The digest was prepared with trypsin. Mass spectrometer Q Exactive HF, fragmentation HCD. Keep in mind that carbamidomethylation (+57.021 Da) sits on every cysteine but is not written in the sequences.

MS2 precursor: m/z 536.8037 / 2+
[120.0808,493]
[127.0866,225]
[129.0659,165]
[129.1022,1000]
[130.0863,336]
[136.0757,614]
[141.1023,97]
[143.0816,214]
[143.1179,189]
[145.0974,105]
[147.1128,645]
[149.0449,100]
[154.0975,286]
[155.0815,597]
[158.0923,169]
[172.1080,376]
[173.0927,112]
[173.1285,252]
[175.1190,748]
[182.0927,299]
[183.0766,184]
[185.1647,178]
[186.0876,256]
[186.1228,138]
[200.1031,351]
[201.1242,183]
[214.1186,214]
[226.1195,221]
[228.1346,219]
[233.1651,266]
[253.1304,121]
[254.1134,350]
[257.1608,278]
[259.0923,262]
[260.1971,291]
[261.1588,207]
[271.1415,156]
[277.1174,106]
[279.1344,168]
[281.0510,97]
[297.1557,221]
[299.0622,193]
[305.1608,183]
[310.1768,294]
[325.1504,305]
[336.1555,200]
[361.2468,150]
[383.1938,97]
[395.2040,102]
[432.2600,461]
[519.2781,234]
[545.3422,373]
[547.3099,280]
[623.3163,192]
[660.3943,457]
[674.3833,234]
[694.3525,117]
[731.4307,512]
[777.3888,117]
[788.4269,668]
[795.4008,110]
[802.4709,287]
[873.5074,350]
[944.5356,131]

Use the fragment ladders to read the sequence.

In neutral form, the 2+ precursor at m/z 536.8037 has a mass of 1071.593 Da.

y series, read from the C-terminus, beginning at water plus a proton (19.018):
y1 147.1128: +128.0950 = K
y2 260.1971: +113.0843 = L/I
y3 361.2468: +101.0497 = T
y? 547.3099: +186.0631 = possibly W, or A + D, or E + G
y? 660.3943: +113.0844 = L/I
y? 731.4307: +71.0364 = A
y? 802.4709: +71.0402 = A
y? 873.5074: +71.0365 = A
y? 944.5356: +71.0282 = A
From the end of the y ladder to the whole peptide (MH+): 128.06 = Q

b ladder from the N-terminus, baseline proton = 1.007:
b2 200.1031: +199.0958 = possibly A + Q
b3 271.1415: +71.0384 = A

So far the sequence reads QAAAAL<gap 186.0631>TLK, with masses in place of the unread parts. Mass does not tell L from I, so L stands for either.

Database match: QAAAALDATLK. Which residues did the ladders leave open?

Gap 186.0631 -> DA (186.064)
Total: 1071.592 Da calculated, 1071.593 Da from the precursor.

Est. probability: 0.99
Marked peaks:
- y1, 147.11
- y2, 260.20
- y3, 361.25
- y5, 547.31
- y6, 660.39
- y7, 731.43
- y8, 802.47
- y9, 873.51
- y10, 944.54
- b2, 200.10
- b3, 271.14
- y1-H2O, 129.10
- y1-NH3, 130.09
- b2-H2O, 182.09
- b2-NH3, 183.08
- b3-H2O, 253.13
- b3-NH3, 254.11
- b4-NH3, 325.15
- b5-H2O, 395.20
- b7-H2O, 623.32
- b8-H2O, 694.35
- b9-H2O, 795.40
- a2, 172.11
- internal AAA, 214.12